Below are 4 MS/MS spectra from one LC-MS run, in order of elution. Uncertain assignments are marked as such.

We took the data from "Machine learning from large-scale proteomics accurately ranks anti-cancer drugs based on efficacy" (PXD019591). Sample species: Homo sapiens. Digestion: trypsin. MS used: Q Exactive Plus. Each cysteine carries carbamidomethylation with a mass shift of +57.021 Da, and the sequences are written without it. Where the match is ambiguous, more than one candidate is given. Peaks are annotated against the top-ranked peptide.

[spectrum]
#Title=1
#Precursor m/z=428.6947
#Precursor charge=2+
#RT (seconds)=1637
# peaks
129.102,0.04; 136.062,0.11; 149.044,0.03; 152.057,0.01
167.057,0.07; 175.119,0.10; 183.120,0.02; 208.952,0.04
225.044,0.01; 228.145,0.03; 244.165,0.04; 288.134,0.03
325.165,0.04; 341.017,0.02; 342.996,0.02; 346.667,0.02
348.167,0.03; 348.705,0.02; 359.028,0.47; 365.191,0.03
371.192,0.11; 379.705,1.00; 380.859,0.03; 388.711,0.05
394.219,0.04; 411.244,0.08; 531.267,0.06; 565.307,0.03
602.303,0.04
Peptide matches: no reliable match

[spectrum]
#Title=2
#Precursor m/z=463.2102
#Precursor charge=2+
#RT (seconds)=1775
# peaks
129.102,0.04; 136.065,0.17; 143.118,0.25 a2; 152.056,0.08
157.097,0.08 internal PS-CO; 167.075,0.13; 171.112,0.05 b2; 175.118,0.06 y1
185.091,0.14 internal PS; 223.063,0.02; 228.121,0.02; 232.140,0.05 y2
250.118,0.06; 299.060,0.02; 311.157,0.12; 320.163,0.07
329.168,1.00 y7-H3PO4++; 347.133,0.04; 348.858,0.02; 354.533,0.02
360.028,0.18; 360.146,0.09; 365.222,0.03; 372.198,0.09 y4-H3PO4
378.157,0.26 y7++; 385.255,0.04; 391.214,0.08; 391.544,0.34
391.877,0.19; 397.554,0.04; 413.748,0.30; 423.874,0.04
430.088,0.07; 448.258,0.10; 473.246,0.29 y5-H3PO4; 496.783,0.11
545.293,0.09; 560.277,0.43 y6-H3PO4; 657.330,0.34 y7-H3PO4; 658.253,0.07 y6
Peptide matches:
- GLPSTAS[+79.9663]GR, 55%
- GLPST[+79.9663]ASGR, 15%
Same sequence; the site is what is uncertain.

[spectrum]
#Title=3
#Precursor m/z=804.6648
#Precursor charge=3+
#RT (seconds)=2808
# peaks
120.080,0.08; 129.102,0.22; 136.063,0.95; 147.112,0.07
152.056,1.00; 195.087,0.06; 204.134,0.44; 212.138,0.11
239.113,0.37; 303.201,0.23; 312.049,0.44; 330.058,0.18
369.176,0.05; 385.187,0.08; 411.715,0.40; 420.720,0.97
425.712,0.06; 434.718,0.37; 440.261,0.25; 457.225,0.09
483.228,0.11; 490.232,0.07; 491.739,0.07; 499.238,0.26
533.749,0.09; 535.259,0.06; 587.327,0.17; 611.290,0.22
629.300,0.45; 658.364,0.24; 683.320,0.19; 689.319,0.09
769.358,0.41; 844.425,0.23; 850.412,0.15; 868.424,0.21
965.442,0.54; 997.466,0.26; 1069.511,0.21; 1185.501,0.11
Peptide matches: no confident match

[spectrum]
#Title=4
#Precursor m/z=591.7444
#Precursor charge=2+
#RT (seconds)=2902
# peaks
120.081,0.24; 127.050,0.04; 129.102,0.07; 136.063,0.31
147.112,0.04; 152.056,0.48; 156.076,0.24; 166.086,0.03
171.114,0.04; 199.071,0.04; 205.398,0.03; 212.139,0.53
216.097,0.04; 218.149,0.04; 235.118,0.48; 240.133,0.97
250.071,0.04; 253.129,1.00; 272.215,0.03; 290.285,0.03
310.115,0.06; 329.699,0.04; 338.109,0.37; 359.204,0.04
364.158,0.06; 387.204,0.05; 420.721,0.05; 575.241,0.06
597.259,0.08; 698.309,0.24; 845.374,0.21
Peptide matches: unknown